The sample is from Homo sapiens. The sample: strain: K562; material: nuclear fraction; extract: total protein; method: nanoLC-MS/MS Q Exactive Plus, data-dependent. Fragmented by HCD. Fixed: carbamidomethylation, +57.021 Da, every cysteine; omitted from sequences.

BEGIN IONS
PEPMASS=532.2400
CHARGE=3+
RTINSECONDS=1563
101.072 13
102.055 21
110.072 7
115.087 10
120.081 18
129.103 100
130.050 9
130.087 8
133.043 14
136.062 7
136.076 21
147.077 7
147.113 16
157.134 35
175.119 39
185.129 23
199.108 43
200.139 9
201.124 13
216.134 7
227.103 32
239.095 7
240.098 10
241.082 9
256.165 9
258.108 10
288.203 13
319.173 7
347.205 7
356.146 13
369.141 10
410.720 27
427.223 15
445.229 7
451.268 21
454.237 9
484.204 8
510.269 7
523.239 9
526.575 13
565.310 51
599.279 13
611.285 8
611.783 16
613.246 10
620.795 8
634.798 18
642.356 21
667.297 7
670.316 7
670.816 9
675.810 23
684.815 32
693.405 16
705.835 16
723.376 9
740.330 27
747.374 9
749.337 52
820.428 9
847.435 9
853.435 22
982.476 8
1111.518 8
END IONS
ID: PEEQEECKNYLR
Conf.: fairly high
Elemental formula: C66H103N19O25S; Calculated monoisotopic mass: 1593.7093 Da; Precursor mass error: -7.0 ppm; Intensity explained: 52%; Cleavages seen: 11 of 11; Precursor neutral mass: 1593.698 Da; Order not shown by the fragments: none
Fragment assignments:
immonium Q 101.072
immonium E 102.055
immonium C(cam) 133.043
immonium Y 136.076
y(1) 175.119
a(2) 199.108
b(2) 227.103
int. EQ-H2O 240.098
int. EQ 258.108
y(2) 288.203
y(5) 2+ 347.205
b(3) 356.146
y(6) 2+ 427.223
y(3) 451.268
b(4) 484.204
y(4) 565.310
y(9)-H2O 2+ 611.285
y(9)-NH3 2+ 611.783
b(5) 613.246
y(10)-H2O 2+ 675.810
y(10) 2+ 684.815
y(5) 693.405
y(11)-H2O 2+ 740.330
y(11) 2+ 749.337
y(6) 853.435
y(7) 982.476
y(8) 1111.518